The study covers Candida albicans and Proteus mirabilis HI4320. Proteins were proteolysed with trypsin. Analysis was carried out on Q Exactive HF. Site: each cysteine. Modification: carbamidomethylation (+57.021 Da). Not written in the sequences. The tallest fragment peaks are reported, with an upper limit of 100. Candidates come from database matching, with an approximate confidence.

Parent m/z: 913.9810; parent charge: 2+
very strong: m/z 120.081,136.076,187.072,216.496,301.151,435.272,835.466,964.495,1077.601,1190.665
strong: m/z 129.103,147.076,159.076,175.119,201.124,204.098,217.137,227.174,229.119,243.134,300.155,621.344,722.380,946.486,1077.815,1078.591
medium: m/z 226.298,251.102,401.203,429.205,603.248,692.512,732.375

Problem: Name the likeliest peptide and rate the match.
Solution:
#1 GELSSYLIEITADIFR [confident, 99%]

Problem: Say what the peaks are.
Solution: immonium F (120.081) | immonium Y (136.076) | a2 (159.076) | y1 (175.119) | b2 (187.072) | LS internal (201.124) | LI internal (227.174) | DI internal (229.119) | EL internal (243.134) | SY internal (251.102) | b3 (300.155) | ITAD internal (401.203) | y3 (435.272) | y5 (621.344) | y6 (722.380) | y7 (835.466) | y8-18 (946.486) | y8 (964.495) | y9 (1077.601) | y10 (1190.665)